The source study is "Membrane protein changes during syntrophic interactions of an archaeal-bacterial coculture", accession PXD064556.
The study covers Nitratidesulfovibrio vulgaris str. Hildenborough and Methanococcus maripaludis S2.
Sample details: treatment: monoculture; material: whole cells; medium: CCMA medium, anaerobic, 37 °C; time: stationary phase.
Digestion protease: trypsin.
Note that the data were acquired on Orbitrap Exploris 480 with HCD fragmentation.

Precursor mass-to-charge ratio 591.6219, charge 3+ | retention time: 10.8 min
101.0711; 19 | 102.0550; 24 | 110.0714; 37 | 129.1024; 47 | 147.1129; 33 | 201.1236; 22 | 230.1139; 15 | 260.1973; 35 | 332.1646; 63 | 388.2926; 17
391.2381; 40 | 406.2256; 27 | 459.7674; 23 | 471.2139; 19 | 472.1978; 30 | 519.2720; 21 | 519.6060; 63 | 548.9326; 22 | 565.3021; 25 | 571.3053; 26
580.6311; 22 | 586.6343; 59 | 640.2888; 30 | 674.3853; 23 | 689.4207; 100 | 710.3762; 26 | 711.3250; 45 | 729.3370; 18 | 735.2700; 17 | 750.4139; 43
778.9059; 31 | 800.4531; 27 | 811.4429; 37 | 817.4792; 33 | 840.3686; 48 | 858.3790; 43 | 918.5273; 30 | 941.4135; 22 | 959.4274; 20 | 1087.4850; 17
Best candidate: not identified
Measured neutral mass: 1771.844 Da